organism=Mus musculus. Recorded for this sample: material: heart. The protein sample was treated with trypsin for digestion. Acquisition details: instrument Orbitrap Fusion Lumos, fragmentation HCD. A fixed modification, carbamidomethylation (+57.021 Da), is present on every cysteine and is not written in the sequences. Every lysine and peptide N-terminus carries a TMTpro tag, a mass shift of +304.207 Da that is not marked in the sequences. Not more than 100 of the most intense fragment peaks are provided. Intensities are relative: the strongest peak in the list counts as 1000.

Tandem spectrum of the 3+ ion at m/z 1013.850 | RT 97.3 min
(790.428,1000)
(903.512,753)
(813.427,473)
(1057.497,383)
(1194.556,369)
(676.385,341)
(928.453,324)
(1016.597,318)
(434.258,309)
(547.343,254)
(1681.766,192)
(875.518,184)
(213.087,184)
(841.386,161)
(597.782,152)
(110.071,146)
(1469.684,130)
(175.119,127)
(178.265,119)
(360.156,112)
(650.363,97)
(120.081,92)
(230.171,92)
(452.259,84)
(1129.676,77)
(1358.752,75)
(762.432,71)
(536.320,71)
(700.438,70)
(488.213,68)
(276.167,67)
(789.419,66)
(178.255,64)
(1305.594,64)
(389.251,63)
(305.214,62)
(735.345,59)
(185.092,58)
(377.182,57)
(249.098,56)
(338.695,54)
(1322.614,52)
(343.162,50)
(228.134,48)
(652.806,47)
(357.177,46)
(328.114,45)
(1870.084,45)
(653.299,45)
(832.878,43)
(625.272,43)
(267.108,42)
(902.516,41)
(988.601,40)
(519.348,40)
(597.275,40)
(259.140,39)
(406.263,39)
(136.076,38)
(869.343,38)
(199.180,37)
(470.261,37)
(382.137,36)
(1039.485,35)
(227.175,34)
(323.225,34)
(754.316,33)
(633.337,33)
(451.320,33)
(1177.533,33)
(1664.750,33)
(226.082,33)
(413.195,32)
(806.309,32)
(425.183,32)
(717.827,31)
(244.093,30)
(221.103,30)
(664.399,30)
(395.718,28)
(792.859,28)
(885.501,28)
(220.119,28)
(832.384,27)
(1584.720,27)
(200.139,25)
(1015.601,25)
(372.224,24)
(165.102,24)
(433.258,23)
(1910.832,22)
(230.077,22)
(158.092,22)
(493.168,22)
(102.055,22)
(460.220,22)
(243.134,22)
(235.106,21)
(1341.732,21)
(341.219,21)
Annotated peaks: y1+ +R 175.119; y2+ +T 276.167; y3+ +L 389.251; y4+ +F 536.320; y5+ +N 650.363; y6+ +Y 813.427; y7+ +D 928.453; y8+ +E 1057.497; y9+ +H 1194.556; y9++ 597.782; y10+ +Q 1322.614; y11+ +F 1469.684; y11++ 735.345; y12+ +D 1584.720; y12++ 792.859; y13+ +P 1681.766; y13++ 841.386; y15+ +ND 1910.832; b1+ +E 434.258; b2+ +I 547.343; b3+ +E 676.385; b4+ +N 790.428; b5+ +L 903.512; b6+ +I 1016.597; b7+ +L 1129.676; b9+ +ND 1358.752; y1-NH3+ 158.092; y2-NH3+ 259.140; y3-NH3+ 372.224; y5-NH3+ 633.337; y8-H2O+ 1039.485; y9-NH3+ 1177.533; y10-NH3+ 1305.594; y10-H2O++ 652.806; y10-NH3++ 653.299; y13-NH3+ 1664.750; y13-H2O++ 832.384; y13-NH3++ 832.878; b5-H2O+ 885.501; b9-NH3+ 1341.732; a1+ 406.263; a2+ 519.348; a4+ 762.432; a5+ 875.518; a6+ 988.601; int DP-CO 185.092; int LI-CO 199.180; int NL-CO 200.139; int DP 213.087; int EN-H2O 226.082; int LI 227.175; int NL 228.134; int ND 230.077; int IE 243.134; int EN 244.093; int HE-H2O 249.098; int HE 267.108; int DPD 328.114; int NLI 341.219; int LND 343.162; int IEN 357.177; int PDF 360.156; int HED 382.137; int FQH 413.195; int YNF 425.183; int IENL 470.261; int PDFQ 488.213; int PDFQH 625.272; int PDFQHE 754.316; imm(E) 102.055; imm(H) 110.071; imm(F) 120.081; imm(Y) 136.076; intact tag 305.214
Ranking:
#1 EIENLILNDPDFQHEDYNFLTR: high
Modified residues: only the fixed ones; Theoretical neutral mass: 3038.4946 Da; Matched intensity: 88%; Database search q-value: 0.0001